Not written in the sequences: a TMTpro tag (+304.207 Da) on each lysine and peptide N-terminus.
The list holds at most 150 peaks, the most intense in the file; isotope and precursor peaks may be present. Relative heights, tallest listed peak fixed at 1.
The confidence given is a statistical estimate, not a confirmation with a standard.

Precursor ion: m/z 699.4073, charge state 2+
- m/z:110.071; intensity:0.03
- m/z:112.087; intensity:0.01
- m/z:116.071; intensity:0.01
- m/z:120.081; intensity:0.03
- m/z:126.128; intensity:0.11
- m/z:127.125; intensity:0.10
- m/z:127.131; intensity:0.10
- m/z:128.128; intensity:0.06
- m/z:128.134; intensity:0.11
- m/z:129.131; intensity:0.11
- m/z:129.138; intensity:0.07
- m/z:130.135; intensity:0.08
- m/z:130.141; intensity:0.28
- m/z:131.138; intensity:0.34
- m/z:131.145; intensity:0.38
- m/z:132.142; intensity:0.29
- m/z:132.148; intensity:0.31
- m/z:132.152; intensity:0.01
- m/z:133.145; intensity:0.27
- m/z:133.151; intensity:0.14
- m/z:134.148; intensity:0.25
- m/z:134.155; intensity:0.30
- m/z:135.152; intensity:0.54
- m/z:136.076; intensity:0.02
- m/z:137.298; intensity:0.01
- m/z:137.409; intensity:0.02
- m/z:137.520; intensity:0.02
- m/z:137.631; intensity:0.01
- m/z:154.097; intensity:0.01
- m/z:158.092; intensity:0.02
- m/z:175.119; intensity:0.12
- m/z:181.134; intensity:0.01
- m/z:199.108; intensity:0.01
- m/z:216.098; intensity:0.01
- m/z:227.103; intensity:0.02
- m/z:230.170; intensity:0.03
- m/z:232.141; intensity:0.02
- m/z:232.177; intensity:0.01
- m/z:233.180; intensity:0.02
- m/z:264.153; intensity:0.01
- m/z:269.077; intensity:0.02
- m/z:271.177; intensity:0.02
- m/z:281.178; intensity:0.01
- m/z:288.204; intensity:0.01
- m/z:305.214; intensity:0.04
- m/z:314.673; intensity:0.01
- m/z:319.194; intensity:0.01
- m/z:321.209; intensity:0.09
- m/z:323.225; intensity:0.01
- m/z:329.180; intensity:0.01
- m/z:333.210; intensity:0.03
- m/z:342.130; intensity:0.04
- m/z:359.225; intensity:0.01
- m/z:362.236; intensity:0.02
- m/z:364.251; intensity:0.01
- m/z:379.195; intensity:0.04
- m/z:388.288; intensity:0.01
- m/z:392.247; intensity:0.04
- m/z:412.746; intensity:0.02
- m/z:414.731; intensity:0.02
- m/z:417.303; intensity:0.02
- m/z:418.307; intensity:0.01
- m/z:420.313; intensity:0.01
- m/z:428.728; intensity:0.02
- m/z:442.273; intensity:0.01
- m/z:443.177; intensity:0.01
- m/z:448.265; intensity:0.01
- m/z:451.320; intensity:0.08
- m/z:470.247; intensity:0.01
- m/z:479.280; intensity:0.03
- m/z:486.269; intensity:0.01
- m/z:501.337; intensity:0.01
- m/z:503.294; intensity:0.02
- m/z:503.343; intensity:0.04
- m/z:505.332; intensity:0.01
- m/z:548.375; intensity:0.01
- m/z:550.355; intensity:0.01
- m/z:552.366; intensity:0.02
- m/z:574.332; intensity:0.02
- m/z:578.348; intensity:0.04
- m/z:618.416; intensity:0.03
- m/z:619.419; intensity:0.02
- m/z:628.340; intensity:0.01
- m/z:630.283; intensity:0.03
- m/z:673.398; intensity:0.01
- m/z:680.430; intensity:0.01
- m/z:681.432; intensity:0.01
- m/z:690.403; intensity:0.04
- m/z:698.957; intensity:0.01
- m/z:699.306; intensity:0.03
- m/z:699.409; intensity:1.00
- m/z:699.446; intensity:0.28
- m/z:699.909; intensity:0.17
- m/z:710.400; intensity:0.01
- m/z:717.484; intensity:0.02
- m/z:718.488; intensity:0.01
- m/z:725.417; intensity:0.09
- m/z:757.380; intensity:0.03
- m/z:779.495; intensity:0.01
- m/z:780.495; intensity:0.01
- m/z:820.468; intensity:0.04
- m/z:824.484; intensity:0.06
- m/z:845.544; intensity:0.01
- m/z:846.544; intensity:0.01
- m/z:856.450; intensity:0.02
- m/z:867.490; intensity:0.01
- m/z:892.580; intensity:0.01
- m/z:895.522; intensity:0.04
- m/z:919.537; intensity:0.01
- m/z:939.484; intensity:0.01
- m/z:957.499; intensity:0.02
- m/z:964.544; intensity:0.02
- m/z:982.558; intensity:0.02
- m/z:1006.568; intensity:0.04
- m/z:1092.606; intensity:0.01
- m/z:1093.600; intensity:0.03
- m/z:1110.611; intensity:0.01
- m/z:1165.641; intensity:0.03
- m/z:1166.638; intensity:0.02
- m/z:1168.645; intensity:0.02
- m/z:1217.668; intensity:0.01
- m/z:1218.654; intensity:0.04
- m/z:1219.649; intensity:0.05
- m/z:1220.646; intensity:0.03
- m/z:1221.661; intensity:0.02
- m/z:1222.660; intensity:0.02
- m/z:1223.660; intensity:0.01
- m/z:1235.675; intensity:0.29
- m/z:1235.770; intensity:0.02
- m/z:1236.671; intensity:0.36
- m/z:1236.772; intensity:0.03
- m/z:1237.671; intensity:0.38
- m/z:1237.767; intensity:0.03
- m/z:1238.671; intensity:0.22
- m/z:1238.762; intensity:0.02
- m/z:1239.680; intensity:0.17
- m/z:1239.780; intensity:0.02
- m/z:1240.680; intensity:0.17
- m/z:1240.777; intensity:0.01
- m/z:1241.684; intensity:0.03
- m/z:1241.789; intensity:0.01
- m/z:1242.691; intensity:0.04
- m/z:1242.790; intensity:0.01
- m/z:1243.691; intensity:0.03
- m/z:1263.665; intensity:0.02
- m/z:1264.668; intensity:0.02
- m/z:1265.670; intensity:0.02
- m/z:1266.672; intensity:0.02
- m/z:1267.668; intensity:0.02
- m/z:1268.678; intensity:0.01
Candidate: SSVFVASQLR
Probability correct: 0.99
Modifications: only the fixed ones
Elemental formula: C56[13C]7H105N15[15N]2O18
Calculated mass: 1396.7999 Da
Bond coverage: 9 of 9
Taxon: Mus musculus
Measured neutral mass: 1396.800 Da
Cleavage: one end was not made by the enzyme
Peak assignments: 175.119 y1, 288.204 y2, 503.294 y4, 574.332 y5, 673.398 y6, 820.468 y7, 919.537 y8, 1006.568 y9, 392.247 b1, 479.280 b2, 578.348 b3, 725.417 b4, 824.484 b5, 895.522 b6, 982.558 b7, 1110.611 b8, 158.092 y1-NH3, 271.177 y2-NH3, 486.269 y4-NH3, 964.544 b7-H2O, 1092.606 b8-H2O, 364.251 a1, 550.355 a3, 690.403 p-H2O 2+, 699.409 p 2+, 329.180 internal SQL, 112.087 R-NH3 immonium, 120.081 F immonium, 305.214 tag ion, 126.128 tag reporter, 127.125 tag reporter, 127.131 tag reporter, 128.128 tag reporter, 128.134 tag reporter, 129.131 tag reporter, 129.138 tag reporter, 130.135 tag reporter, 130.141 tag reporter, 131.138 tag reporter, 131.145 tag reporter, 132.142 tag reporter, 132.148 tag reporter, 132.152 tag reporter, 133.145 tag reporter, 133.151 tag reporter, 134.148 tag reporter, 134.155 tag reporter, 135.152 tag reporter, 699.909 p 2+ M+1

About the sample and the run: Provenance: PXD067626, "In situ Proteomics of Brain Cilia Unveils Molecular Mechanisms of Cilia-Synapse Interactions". The sample comes from Mus musculus. Proximity biotinylation with an Arl13b-TurboID knock-in mouse was used to map the proteome of primary cilia in brain and compare it with kidney cilia. Streptavidin-enriched biotinylated proteins from TurboID and control tissues were quantified by multiplexed TMTpro proteomics after high-pH fractionation. Proteins were digested with trypsin. The spectra were recorded with HCD fragmentation.